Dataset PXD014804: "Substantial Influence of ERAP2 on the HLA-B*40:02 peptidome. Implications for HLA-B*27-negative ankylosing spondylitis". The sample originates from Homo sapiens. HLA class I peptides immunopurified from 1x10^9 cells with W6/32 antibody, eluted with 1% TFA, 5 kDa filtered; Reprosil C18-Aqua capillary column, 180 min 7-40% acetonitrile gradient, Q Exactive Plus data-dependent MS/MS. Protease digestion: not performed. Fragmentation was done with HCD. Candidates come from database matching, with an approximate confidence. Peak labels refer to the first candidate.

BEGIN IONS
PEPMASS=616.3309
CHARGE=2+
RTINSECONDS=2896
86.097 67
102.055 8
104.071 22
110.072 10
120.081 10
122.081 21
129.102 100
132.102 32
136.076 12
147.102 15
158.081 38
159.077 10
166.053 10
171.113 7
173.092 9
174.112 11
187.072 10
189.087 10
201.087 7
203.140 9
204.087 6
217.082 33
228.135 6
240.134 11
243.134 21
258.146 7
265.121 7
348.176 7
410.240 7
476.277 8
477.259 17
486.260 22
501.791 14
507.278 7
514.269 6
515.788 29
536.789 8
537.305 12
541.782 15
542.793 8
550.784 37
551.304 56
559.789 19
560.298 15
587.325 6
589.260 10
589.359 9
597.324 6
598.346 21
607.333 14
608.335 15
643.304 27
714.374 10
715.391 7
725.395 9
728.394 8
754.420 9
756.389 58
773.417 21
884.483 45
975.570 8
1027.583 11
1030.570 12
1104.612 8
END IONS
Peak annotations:
ion	m/z
imm(L/I)	86.097
imm(E)	102.055
y1	132.102
y2-H2O	243.134
y3	348.176
b8-H2O++	477.259
b8++	486.260
b9-H2O++	541.782
b9++	550.784
y5	589.359
b5	643.304
a6	728.394
b6	756.389
b7	884.483
Match: REVEELKSEL (confidence 99%)
PTMs: none; Monoisotopic mass: 1230.6456 Da; Mass error: +1.4 ppm; Matched intensity: 34%; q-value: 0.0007; Measured neutral mass: 1230.647 Da